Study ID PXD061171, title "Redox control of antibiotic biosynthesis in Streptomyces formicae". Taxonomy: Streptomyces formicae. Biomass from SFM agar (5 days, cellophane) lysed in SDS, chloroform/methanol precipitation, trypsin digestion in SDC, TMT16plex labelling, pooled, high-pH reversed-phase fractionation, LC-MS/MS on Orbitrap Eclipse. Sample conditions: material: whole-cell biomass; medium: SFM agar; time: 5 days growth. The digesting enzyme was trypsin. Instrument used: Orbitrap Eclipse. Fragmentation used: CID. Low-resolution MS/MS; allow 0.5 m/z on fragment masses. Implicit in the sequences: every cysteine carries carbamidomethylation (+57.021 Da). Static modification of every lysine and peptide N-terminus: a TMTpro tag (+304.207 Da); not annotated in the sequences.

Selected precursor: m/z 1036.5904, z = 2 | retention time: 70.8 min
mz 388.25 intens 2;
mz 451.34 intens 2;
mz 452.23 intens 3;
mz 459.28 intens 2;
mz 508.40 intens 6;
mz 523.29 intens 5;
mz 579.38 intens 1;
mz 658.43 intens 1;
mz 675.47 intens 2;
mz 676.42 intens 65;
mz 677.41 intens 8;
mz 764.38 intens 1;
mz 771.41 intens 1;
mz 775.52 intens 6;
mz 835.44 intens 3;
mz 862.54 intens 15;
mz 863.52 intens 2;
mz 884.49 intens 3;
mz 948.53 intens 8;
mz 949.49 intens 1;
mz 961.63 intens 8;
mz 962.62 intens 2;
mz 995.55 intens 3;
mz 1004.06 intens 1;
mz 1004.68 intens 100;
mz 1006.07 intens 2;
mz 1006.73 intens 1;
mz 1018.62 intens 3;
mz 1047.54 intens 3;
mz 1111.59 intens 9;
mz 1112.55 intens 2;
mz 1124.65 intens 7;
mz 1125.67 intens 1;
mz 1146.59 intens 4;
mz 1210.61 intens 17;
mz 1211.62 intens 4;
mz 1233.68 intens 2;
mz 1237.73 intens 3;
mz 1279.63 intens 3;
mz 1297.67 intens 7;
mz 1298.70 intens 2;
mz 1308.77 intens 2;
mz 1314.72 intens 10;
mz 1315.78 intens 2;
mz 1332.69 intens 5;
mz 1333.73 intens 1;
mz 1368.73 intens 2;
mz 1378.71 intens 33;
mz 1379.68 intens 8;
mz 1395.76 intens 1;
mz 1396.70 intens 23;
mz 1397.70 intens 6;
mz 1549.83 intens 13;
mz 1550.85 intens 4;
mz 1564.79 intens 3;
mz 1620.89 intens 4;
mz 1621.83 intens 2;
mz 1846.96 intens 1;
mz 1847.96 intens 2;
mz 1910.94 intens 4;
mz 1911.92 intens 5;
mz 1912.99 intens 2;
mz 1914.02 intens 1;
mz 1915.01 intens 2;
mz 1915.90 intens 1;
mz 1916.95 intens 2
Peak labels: 451.34 [y1] | 508.40 [y2] | 579.38 [y3] | 676.42 [y4] | 775.52 [y5] | 862.54 [y6] | 961.63 [y7] | 1124.65 [y8] | 1237.73 [y9] | 1549.83 [y13] | 1620.89 [y14] | 452.23 [b1] | 523.29 [b2] | 677.41 [b4] | 764.38 [b5] | 835.44 [b6] | 948.53 [b7] | 1111.59 [b8] | 1210.61 [b9] | 1297.67 [b10] | 1396.70 [b11] | 1564.79 [b13] | 1621.83 [b14] | 658.43 [y4-H2O] | 1279.63 [b10-H2O] | 1378.71 [b11-H2O] | 1368.73 [a11] | 863.52 [y6 13C] | 949.49 [b7 13C] | 962.62 [y7 13C] | 1112.55 [b8 13C] | 1125.67 [y8 13C] | 1211.62 [b9 13C] | 1298.70 [b10 13C] | 1379.68 [b11-H2O 13C] | 1397.70 [b11 13C] | 1550.85 [y13 13C]
Best hit: M[+15.9949]APGSALYVSVPAGK
How sure: very strong, 99%
Mods: oxidation on M1
Elemental formula: C81[13C]14H156N18[15N]4O26S
Calculated monoisotopic mass: 2071.1633 Da
Mass error: +1.4 ppm
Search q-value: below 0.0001
From protein: Putative secreted protein (KY5_0310c, A0A291Q1F6)
Protein positions: 868-882
Measured neutral mass: 2071.166 Da
Order not fixed by the main ion series: P3-G4